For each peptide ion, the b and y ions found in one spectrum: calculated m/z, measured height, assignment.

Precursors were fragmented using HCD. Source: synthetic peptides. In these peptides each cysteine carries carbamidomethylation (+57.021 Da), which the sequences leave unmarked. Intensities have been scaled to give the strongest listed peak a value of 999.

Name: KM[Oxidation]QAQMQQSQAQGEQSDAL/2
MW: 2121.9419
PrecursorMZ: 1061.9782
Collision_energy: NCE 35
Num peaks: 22
132.102 141 y1
203.139 515 y2
276.138 454 b2
318.166 71 y3
404.196 383 b3
405.198 182 y4
533.257 484 y5
603.292 999 b5
638.792 262 b11++
662.299 71 y6
719.321 101 y7
731.332 242 b13++
734.332 898 b6
795.854 71 b14++
847.379 232 y8
862.391 767 b7
918.416 172 y9
990.450 646 b8
1077.482 313 b9
1205.540 363 b10
1276.577 363 b11
1404.636 151 b12

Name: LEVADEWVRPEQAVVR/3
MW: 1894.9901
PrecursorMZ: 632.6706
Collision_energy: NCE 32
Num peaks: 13
175.119 70 y1
243.134 509 b2
342.202 50 b3
477.778 50 y8++
527.312 60 y9++
572.352 30 y5
620.352 170 y10++
684.873 300 y11++
742.386 280 y12++
777.905 639 y13++
798.447 80 y7
827.439 999 y14++
891.960 250 y15++

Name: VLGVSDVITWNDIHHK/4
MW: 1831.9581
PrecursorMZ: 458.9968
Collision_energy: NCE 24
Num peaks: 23
147.113 50 y1
213.160 90 b2
267.661 30 y4++
270.181 60 b3
284.172 70 y2
350.842 50 y8+++
369.250 80 b4
382.196 30 y6++
388.537 60 y9+++
421.231 70 y3
475.236 310 y7++
525.759 999 y8++
534.315 50 y4
571.309 310 b6
582.301 440 y9++
631.836 50 y10++
649.342 40 y5
670.377 200 b7
689.349 10 y11++
732.865 180 y12++
763.385 220 y6
949.464 50 y7
1050.512 50 y8

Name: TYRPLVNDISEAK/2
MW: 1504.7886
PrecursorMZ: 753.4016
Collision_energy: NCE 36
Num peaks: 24
147.113 280 y1
218.150 450 y2
265.118 50 b2
347.193 50 y3
365.716 20 b6++
421.219 230 b3
422.737 30 b7++
434.225 170 y4
480.251 150 b8++
536.793 20 b9++
547.309 90 y5
580.309 30 b10++
631.356 100 b5
662.336 20 y6
730.425 160 b6
776.378 20 y7
844.468 90 b7
875.447 20 y8
959.495 999 b8
1072.579 70 b9
1085.584 70 y10
1159.611 90 b10
1288.653 230 b11
1359.690 40 b12

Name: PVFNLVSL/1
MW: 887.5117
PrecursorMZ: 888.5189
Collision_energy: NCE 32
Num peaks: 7
197.128 440 b2
219.134 30 y2
344.197 380 b3
458.240 999 b4
571.324 969 b5
670.392 180 b6
757.424 50 b7

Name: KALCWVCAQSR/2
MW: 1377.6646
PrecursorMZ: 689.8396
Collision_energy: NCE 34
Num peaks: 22
175.119 387 y1
200.139 225 b2
262.151 125 y2
313.223 262 b3
390.210 112 y3
453.716 12 y7++
461.247 200 y4
473.254 125 b4
533.732 50 y8++
559.268 37 b9++
590.273 25 y9++
621.277 812 y5
659.333 87 b5
720.346 887 y6
758.402 62 b6
906.425 999 y7
918.432 12 b7
989.470 12 b8
1066.456 925 y8
1117.528 25 b9
1179.540 612 y9
1250.577 562 y10